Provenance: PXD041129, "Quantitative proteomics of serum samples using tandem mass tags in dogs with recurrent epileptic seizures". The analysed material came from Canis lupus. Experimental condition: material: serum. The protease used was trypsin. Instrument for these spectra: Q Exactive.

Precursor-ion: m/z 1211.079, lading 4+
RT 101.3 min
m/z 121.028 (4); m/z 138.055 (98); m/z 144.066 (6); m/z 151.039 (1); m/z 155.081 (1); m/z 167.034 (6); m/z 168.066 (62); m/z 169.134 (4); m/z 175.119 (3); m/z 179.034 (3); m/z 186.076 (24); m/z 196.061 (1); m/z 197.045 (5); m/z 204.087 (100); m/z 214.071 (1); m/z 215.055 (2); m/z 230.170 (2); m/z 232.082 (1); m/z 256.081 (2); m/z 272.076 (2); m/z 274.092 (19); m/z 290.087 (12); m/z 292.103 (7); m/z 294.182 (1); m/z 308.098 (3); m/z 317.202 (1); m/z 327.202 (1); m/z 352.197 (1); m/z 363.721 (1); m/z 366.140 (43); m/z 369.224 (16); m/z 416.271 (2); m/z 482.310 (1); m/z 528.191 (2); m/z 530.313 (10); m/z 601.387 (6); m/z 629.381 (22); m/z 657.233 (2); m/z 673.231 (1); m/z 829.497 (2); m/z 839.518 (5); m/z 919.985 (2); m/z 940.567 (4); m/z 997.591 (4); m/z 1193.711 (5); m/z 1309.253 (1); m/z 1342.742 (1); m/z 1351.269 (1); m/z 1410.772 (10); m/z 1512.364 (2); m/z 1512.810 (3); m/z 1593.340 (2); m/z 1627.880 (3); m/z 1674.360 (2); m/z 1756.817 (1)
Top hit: no peptide assigned
Measured neutral mass: 4840.287 Da